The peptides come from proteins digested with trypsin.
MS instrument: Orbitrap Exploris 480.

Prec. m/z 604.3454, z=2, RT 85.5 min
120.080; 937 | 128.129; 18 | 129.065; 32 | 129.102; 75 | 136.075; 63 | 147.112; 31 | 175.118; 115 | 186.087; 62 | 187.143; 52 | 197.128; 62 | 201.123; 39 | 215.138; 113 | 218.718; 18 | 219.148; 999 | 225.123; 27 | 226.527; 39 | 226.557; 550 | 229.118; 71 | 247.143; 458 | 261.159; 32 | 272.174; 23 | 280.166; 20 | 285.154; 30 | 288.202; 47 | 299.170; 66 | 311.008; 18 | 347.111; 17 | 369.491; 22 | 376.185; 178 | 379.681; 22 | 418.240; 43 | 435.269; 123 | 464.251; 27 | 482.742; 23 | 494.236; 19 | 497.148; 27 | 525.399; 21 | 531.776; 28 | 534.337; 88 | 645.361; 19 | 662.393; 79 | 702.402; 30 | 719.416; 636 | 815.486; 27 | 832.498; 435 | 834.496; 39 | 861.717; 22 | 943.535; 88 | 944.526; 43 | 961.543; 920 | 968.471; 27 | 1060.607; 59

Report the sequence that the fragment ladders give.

Precursor: m/z 604.3454; charge: 2+; neutral mass: 1206.676 Da.

y series, read from the C-terminus, beginning at water plus a proton (19.018):
y1 175.118: +156.100 = R
y2 288.202: +113.084 = L/I
y3 435.269: +147.067 = F
y4 534.337: +99.068 = V
y5 662.393: +128.056 = Q
y6 719.416: +57.023 = G
y7 832.498: +113.082 = L/I
y8 961.543: +129.045 = E
y9 1060.607: +99.064 = V
From the last y ion to the whole peptide (MH+): 147.08 = F

b-ion series, N-terminus onward, starting at 1.007 (a proton):
b2 247.143: +246.136 = a gap consistent with F + V
b3 376.185: +129.042 = E

Spectrum assigned to FVEIGQVFLR (calc. 1206.676 Da). The steps do not tell L from I, so the letters chosen there are not shown by the ladders.

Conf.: confident
Peak annotations:
* 120.080 = imm. F
* 175.118 = y1
* 186.087 = internal GQ
* 201.123 = internal VE-CO
* 219.148 = a2
* 229.118 = internal VE
* 247.143 = b2
* 261.159 = internal FL
* 285.154 = internal GQV
* 288.202 = y2
* 299.170 = internal IGQ
* 376.185 = b3
* 418.240 = y3-NH3
* 435.269 = y3
* 534.337 = y4
* 662.393 = y5
* 719.416 = y6
* 832.498 = y7
* 943.535 = y8-H2O
* 961.543 = y8
* 1060.607 = y9